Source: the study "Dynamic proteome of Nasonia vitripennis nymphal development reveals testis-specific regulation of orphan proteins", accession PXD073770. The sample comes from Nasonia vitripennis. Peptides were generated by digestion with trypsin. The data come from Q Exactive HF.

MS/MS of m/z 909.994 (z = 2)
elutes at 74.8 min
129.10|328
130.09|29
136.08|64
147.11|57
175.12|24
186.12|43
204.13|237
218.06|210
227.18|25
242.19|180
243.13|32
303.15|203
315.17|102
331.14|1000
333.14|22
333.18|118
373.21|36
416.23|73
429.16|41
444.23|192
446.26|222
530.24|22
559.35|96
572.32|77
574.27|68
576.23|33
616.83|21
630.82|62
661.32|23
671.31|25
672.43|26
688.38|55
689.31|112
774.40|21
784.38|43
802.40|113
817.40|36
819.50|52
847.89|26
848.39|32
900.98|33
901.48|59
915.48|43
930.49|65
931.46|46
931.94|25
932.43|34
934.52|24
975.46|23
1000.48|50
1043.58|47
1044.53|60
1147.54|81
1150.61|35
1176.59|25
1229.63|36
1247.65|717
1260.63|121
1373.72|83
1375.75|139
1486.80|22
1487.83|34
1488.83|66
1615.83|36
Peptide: C(+57.02)GILKPSEDFLILEGK
Probability correct: 90%
Chemical formula: C82H135N19O25S; Calculated mass: 1817.9597 Da; Intensity explained: 83%; Bond coverage: 13 of 15; Neutral mass: 1817.973 Da; Residues the ladder does not order: C1-G2, S7-E8
Fragment annotation:
129.10|328 y_1-H2O
130.09|29 y_1-NH3
136.08|64 none
147.11|57 y_1
175.12|24 none
186.12|43 y_2-H2O
204.13|237 y_2
218.06|210 b_2
227.18|25 internal-IL
242.19|180 internal-LK
243.13|32 internal-LE
303.15|203 a_3
315.17|102 y_3-H2O
331.14|1000 b_3
333.14|22 none
333.18|118 y_3
373.21|36 none
416.23|73 a_4
429.16|41 internal-PSED
444.23|192 b_4
446.26|222 y_4
530.24|22 none
559.35|96 y_5
572.32|77 b_5
574.27|68 b_10++
576.23|33 internal-PSEDF
616.83|21 none
630.82|62 b_11++
661.32|23 none
671.31|25 none
672.43|26 y_6
688.38|55 y_12++
689.31|112 none
774.40|21 none
784.38|43 none
802.40|113 none
817.40|36 none
819.50|52 y_7
847.89|26 none
848.39|32 none
900.98|33 precursor-H2O++
901.48|59 precursor-NH3++
915.48|43 none
930.49|65 none
931.46|46 none
931.94|25 none
932.43|34 none
934.52|24 y_8
975.46|23 none
1000.48|50 b_9
1043.58|47 none
1044.53|60 none
1147.54|81 b_10
1150.61|35 y_10
1176.59|25 none
1229.63|36 none
1247.65|717 y_11
1260.63|121 b_11
1373.72|83 b_12
1375.75|139 y_12
1486.80|22 b_13
1487.83|34 none
1488.83|66 y_13
1615.83|36 b_14